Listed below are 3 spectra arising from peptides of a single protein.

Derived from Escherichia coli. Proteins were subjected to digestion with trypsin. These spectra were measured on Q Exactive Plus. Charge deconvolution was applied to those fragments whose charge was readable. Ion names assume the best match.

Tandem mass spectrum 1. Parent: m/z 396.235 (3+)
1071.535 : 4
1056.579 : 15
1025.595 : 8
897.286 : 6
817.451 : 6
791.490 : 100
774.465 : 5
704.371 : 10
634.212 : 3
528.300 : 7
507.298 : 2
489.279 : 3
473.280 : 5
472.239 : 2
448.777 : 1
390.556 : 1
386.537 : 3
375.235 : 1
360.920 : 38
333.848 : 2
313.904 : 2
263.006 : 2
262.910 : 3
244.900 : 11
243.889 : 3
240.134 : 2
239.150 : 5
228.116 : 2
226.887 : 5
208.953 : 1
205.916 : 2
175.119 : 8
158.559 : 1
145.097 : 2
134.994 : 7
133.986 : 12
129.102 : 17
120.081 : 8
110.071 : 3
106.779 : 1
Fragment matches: 175.119 (y1 +R) | 375.235 (y3 +LS) | 489.279 (y4 +N) | 704.371 (y7 +SGA) | 817.451 (y8 +I) | 473.280 (y9^2 +K) | 1056.579 (y10-NH3) | 528.300 (y10-H2O^2) | 390.556 (prec-NH3^3)
Best hit: IQKISGANLSR, 99%

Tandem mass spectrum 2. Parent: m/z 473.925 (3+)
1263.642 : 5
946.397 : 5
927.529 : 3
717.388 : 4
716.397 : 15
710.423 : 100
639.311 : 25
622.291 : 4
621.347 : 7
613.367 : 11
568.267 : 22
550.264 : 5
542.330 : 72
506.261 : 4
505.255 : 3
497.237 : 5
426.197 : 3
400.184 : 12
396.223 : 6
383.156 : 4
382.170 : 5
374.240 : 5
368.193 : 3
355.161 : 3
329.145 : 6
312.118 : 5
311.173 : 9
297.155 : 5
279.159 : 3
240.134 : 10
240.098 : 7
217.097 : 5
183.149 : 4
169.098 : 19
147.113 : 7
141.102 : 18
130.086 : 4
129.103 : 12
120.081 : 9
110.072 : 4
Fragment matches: 147.113 (y1 +K) | 374.240 (y4 +AGV) | 542.330 (y6 +PA) | 613.367 (y7 +A) | 710.423 (y8 +P) | 329.145 (b3 +QEA) | 400.184 (b4 +A) | 497.237 (b5 +P) | 568.267 (b6 +A) | 639.311 (b7 +A) | 129.103 (y1-H2O) | 130.086 (y1-NH3) | 240.098 (b2-H2O) | 312.118 (b3-NH3) | 382.170 (b4-H2O) | 383.156 (b4-NH3) | 550.264 (b6-H2O) | 622.291 (b7-NH3) | 141.102 (internal AP-CO) | 169.098 (internal AP) | 240.134 (internal AAP) | 297.155 (internal PAAG) | 311.173 (internal AAPA) | 396.223 (internal PAAGV)
Best hit: QEAAPAAAPAPAAGVK, 99%

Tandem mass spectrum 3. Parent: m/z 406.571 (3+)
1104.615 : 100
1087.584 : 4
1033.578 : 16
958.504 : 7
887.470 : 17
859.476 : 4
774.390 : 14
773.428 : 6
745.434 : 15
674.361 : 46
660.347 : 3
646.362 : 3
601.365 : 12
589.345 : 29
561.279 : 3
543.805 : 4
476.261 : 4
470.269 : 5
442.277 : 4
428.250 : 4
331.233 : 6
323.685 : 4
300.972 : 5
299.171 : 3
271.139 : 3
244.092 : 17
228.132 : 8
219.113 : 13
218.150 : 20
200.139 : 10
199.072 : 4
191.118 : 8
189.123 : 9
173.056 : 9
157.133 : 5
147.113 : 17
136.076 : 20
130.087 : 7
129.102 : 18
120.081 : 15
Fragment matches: 147.113 (y1 +K) | 218.150 (y2 +A) | 331.233 (y3 +L) | 601.365 (y6 +GVN) | 1033.578 (y9 +REF) | 1104.615 (y10 +A) | 470.269 (b4) | 674.361 (b6 +FG) | 773.428 (b7 +V) | 887.470 (b8 +N) | 129.102 (y1-H2O) | 130.087 (y1-NH3) | 200.139 (y2-H2O) | 428.250 (y4-NH3) | 1087.584 (y10-NH3) | 543.805 (y10-H2O^2) | 157.133 (a2) | 442.277 (a4) | 646.362 (a6) | 745.434 (a7) | 859.476 (a8) | 228.132 (internal NL) | 271.139 (internal GVN) | 299.171 (internal NLA) | 120.081 (Imm-F)
Best hit: LAREFGVNLAK, 99%

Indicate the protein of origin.
Dihydrolipoyllysine-residue acetyltransferase component of pyruvate dehydrogenase complex (aceF, P06959).

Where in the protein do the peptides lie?
QEAAPAAAPAPAAGVK (192-207), LAREFGVNLAK (336-346), IQKISGANLSR (408-418).

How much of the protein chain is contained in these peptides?
38 of 630 residues covered (6%).